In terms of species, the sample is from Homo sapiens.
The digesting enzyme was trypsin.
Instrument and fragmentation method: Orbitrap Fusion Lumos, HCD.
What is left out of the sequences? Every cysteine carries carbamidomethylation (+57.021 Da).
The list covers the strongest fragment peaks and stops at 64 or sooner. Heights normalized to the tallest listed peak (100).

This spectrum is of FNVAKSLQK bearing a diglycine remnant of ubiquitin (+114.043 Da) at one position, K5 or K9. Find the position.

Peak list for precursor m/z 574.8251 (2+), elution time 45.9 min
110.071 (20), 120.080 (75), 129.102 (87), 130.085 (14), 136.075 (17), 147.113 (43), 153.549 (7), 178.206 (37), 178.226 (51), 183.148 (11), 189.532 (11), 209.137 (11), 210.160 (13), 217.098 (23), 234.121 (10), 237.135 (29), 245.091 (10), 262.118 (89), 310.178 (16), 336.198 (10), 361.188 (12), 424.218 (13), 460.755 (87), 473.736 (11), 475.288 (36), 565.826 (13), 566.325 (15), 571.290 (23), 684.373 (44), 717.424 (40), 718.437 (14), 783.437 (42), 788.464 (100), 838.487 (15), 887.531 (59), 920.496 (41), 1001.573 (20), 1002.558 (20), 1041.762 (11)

Modification site K5, peptide FNVAK[+114.0429]SLQK. y(1) at 147.113 and y(4) at 475.288 can be explained by K5 but not by K9.

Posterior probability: 99%
Assigned peaks: y(6) at 788.464, b(2) at 262.118, y(1)-H2O at 129.102, Imm-F at 120.080, y(7) at 887.531, y(1) at 147.113, y(5) at 717.424, y(4) at 475.288, y(8) at 1001.573, parent-H2O++ isotope at 566.325, y(1)-NH3 at 130.085, parent-H2O++ at 565.826, b(3) at 361.188, b(2)-NH3 at 245.091, a(2) at 234.121
Likely co-fragmented peptide: KVHVIFNYK, 2+, precursor 574.34. Ions: y(2) at 310.178, y(3) at 424.218, y(4) at 571.290, y(5) at 684.373, y(6) at 783.437, y(7) at 920.496